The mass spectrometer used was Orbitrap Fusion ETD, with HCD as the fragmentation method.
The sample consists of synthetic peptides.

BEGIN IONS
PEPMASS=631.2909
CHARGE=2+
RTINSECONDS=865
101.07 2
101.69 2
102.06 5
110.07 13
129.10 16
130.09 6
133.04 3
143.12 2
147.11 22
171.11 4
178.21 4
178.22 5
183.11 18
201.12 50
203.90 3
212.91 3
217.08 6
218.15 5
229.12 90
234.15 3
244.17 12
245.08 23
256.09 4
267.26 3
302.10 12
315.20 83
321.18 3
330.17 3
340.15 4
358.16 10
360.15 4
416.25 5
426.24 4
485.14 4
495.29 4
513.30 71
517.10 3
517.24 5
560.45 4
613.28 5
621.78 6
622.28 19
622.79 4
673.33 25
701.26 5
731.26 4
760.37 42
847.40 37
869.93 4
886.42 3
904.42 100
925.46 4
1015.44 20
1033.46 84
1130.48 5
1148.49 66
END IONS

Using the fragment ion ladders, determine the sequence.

Precursor m/z 631.2909 at 2+ works out to 1260.567 Da neutral mass.

From a start of water plus a proton (19.018), the y ions read from the C-terminal end:
y1 147.11: +128.09 = K
y2 218.15: +71.04 = A
y3 315.20: +97.05 = P
y4 416.25: +101.05 = T
y5 513.30: +97.05 = P
y6 673.33: +160.03 = C(+57.02)
y7 760.37: +87.04 = S
y8 847.40: +87.03 = S
y9 904.42: +57.02 = G
y10 1033.46: +129.04 = E
y11 1148.49: +115.03 = D
Delta mass, final y ion to intact peptide (MH+): 113.08 = L/I

b series, N-terminal residue first, counted from a proton (1.007):
b2 229.12: +228.11 = a gap that could be D + L/I, or E + V, or M + P
b3 358.16: +129.04 = E

Matched to LDEGSSC(cam)PTPAK, 1260.566 Da calc. These steps cannot tell L from I.

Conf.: 99%
Labelled peaks:
y_1 147.11
y_2 218.15
y_3 315.20
y_4 416.25
y_5 513.30
y_6 673.33
y_7 760.37
y_8 847.40
y_9 904.42
y_10 1033.46
y_10++ 517.24
y_11 1148.49
b_2 229.12
b_3 358.16
y_1-H2O 129.10
y_1-NH3 130.09
y_5-H2O 495.29
y_10-H2O 1015.44
y_11-H2O 1130.48
b_3-H2O 340.15
b_7-H2O 731.26
a_2 201.12
a_3 330.17
parent-H2O++ 622.28
int DE-CO 217.08
int DE 245.08
int DEG 302.10
immonium E 102.06
immonium C(cam) 133.04